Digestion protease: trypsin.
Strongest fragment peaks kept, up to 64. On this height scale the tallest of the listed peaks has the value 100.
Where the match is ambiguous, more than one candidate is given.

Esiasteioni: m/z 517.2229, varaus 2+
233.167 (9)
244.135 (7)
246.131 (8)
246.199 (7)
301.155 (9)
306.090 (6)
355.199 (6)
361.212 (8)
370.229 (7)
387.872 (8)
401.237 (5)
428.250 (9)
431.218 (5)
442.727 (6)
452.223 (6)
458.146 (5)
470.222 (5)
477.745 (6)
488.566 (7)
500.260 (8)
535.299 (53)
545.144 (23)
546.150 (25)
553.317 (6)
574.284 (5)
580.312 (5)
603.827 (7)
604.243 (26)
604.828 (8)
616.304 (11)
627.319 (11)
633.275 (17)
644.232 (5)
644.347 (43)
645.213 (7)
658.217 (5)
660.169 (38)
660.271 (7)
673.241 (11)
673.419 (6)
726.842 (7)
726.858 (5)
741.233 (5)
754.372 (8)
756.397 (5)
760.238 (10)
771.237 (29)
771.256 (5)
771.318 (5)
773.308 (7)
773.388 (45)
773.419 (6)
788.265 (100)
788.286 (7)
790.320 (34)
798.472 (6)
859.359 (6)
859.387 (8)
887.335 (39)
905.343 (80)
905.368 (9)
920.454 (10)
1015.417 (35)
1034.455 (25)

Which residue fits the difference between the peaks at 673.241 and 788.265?
The residue mass of aspartate (D) is 115.027, which matches the gap of 115.024.

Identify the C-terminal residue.
Lysine, symbol K.

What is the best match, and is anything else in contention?
KDWY[+79.9663]DVK
Probability correct: 99%

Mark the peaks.
788.265 is b5, 905.343 is y6, 887.335 is b6, 660.169 is int(DWY[+79.9663]D), 790.320 is y5, 771.237 is b5-17, 604.243 is y4, 545.144 is int(DWY[+79.9663]), 673.241 is b4, 361.212 is y3